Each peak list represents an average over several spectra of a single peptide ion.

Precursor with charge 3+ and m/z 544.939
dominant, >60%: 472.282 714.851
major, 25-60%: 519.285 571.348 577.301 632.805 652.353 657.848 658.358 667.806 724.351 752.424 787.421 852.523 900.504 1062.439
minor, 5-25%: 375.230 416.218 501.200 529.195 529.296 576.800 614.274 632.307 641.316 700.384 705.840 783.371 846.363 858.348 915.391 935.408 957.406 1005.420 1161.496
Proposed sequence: GFFEDHLSEVPLSR
Confidence in the match: firm
Mods: none
Calculated monoisotopic mass: 1631.7944 Da
Matched intensity: 58%
Fragment assignments:
375.230  y3
472.282  y4
519.285  y9 2+
529.195  int(FEDH)
571.348  y5
576.800  y10 2+
577.301  y10 2+ isotope
632.307  y11-H2O 2+
632.805  y11-NH3 2+
641.316  y11 2+
700.384  y6
705.840  y12-H2O 2+
714.851  y12 2+
787.421  y7
846.363  b7
900.504  y8
915.391  b8-H2O
1062.439  b9
1161.496  b10

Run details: Sample origin: Zea mays. Peptides were fragmented with CID.